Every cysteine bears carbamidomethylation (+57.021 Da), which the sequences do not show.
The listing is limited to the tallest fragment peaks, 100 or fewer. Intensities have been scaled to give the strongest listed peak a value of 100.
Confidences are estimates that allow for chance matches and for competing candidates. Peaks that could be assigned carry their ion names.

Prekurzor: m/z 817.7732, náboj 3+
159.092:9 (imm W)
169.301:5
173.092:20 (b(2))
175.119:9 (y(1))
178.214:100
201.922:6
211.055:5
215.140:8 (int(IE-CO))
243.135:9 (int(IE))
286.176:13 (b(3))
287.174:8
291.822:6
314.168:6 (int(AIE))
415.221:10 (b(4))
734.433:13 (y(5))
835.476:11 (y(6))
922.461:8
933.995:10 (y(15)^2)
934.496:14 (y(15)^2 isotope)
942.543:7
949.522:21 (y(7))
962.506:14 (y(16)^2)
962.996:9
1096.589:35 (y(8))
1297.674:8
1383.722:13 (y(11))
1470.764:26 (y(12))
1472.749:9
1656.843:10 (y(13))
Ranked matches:
1. TAIELGPLWSSSLFNTGFLK(gg)R (almost certain, 99%)
Formula: C113H175N29O32 | Calculated monoisotopic mass: 2450.2958 Da | Precursor mass error: +0.8 ppm | Share of listed intensity explained: 59% | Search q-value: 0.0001 | Source protein: tRNA (guanine(27)-N(2))-dimethyltransferase (TRMT1L, Q7Z2T5) | Protein positions: 523-543 | Organism: Homo sapiens | Observed mass: 2450.298 Da

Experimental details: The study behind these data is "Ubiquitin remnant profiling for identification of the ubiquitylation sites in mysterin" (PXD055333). This sample is of Homo sapiens origin. Protease: trypsin. Spectra from Orbitrap Fusion Lumos, fragmentation method HCD.